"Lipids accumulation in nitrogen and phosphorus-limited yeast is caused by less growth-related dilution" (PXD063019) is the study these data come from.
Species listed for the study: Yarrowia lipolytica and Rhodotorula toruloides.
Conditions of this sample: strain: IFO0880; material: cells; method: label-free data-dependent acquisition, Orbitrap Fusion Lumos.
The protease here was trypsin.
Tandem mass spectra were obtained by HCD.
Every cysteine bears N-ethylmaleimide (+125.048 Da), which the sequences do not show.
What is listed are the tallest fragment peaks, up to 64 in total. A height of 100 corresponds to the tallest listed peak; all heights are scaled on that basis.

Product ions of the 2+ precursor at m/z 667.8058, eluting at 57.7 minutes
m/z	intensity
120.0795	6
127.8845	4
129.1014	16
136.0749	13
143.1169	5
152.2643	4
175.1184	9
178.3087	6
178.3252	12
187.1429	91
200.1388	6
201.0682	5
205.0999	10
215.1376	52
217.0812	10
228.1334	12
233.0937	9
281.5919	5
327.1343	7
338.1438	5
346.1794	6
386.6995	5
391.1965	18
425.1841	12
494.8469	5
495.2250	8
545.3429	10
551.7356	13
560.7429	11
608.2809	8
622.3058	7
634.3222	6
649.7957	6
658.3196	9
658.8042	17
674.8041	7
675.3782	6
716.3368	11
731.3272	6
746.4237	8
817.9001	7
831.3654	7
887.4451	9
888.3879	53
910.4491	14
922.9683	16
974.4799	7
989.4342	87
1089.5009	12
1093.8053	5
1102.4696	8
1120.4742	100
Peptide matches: {"TLMTGDCDVVR": 0.99}
Modified residues: only the fixed ones
Error: -2.7 ppm
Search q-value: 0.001
Measured neutral mass: 1333.597 Da
Fragment matches: 175.12: y1, 716.34: y5, 831.37: y6, 888.39: y7, 989.43: y8, 495.23: y8(2+), 1120.47: y9, 560.74: y9(2+), 215.14: b2, 346.18: b3, 1102.47: y9-H2O, 551.74: y9-H2O(2+), 608.28: y10-H2O(2+), 187.14: a2, 658.80: precursor-H2O(2+), 205.10: int MT-CO, 233.09: int MT